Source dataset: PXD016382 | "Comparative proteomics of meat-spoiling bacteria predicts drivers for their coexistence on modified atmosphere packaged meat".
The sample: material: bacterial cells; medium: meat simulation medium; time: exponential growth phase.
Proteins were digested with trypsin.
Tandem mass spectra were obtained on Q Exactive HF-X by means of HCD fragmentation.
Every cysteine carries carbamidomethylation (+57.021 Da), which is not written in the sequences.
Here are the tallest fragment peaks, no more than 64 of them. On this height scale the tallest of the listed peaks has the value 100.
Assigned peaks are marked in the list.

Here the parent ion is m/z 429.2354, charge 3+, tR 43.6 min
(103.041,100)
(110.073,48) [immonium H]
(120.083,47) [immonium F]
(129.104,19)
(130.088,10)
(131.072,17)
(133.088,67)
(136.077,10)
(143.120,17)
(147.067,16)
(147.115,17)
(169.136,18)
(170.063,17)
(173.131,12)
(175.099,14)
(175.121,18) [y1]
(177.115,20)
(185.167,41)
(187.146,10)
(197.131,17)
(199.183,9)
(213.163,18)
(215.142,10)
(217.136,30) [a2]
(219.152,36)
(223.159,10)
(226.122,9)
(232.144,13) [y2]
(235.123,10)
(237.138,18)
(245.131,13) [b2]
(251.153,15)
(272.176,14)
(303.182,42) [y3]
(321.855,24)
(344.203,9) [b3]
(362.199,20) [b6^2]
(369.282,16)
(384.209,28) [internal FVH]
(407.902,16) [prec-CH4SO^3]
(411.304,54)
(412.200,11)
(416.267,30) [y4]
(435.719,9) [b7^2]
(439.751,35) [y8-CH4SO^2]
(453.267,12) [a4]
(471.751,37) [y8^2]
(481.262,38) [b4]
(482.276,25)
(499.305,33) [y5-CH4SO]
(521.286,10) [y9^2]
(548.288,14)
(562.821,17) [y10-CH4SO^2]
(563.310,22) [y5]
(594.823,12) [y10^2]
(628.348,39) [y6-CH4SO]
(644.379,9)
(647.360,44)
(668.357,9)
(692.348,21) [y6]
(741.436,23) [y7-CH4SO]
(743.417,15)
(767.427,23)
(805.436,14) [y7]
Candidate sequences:
- PFVHIEM(ox)LAGR [firm]
Modifications: oxidation on M7
Monoisotopic mass: 1284.6649 Da
Cleavages seen: 10 of 10
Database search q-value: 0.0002
Source protein: 2-hydroxymuconate tautomerase (RAK27_09540, A0AAW9K2D1)
Neutral mass: 1284.684 Da